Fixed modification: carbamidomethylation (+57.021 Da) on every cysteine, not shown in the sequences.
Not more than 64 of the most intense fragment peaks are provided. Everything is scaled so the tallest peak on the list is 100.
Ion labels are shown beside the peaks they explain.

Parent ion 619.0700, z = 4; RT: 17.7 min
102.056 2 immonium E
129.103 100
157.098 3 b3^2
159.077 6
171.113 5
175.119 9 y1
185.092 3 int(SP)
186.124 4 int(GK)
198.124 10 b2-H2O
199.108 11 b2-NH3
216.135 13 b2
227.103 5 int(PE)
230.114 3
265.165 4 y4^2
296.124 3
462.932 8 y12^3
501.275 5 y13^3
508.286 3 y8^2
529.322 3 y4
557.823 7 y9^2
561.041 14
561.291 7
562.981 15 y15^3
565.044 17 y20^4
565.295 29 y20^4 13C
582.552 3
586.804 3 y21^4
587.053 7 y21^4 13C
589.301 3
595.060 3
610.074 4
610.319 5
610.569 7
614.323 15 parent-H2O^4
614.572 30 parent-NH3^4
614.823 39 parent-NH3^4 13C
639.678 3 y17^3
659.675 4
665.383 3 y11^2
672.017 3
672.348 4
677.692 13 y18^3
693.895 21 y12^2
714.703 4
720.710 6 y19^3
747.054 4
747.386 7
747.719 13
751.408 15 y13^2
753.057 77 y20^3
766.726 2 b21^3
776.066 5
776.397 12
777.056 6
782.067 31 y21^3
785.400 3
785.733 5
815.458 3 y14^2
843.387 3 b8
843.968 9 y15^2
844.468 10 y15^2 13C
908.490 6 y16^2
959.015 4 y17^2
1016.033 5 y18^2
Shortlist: {"KSPENTEGKDGSKVTKQEPTRR picked at isotope +1": "55%", "KSPEN[+0.9840]TEGKDGSKVTKQEPTRR": "35%"}
Observed mass: 2472.251 Da (M+1 peak)

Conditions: The origin of the sample is Homo sapiens. The sample: strain: K562; material: cytoplasmic fraction; extract: total protein; method: nanoLC-MS/MS Q Exactive Plus, data-dependent. Protein digestion was performed with trypsin. Fragmentation method: HCD.